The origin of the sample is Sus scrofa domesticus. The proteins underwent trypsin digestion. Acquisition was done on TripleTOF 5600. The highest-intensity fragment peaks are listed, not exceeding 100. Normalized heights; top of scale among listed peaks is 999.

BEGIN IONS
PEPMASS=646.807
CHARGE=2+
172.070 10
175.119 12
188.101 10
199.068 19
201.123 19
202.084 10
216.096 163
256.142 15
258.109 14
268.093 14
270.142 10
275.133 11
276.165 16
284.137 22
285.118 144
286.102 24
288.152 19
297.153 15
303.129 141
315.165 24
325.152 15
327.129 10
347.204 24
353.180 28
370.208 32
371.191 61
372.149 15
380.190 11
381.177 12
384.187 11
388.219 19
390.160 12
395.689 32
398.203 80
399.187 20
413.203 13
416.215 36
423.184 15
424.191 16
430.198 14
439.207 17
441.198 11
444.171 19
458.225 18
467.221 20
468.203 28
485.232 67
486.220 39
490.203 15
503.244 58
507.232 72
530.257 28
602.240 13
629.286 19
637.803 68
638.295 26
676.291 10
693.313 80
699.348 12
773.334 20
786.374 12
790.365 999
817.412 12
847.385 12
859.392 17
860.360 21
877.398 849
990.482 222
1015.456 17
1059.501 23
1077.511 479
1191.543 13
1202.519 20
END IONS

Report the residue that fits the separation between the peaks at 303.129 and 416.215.
The two peaks differ by 113.086; this matches leucine or isoleucine (L/I), residue mass 113.084.

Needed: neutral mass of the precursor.
1291.599 Da. Working: subtract the proton mass 1.00728 from the m/z, then multiply by 2.

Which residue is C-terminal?
Arginine (R)

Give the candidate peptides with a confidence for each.
TNSLSPWC[Carbamidomethyl]ATR
Estimated probability: 99%

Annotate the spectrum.
175.119 y1+
188.101 a2+
199.068 b2-NH3+
201.123 internal-SL
202.084 internal-NS
216.096 b2+
256.142 internal-PW-CO
275.133 a3+
276.165 y2+
284.137 internal-PW
285.118 b3-H2O+
286.102 b3-NH3+
288.152 internal-SLS
297.153 internal-NSL-H2O
303.129 b3+
315.165 internal-NSL
347.204 y3+
388.219 a4+
395.689 y6++
398.203 b4-H2O+
399.187 b4-NH3+
416.215 b4+
430.198 y7-H2O++
439.207 y7++
444.171 internal-PWC[Carbamidomethyl]
485.232 b5-H2O+
486.220 b5-NH3+
490.203 y4-NH3+
503.244 b5+
507.232 y4+
530.257 y9-H2O++
637.803 precursor-H2O++
638.295 precursor-NH3++
676.291 y5-NH3+
693.313 y5+
773.334 y6-NH3+
786.374 b7+
790.365 y6+
859.392 y7-H2O+
860.360 y7-NH3+
877.398 y7+
990.482 y8+
1059.501 y9-H2O+
1077.511 y9+
1191.543 y10+

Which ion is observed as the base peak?
m/z 790.365 = y6+; the last 6 residues (PWCATR), charge 1+.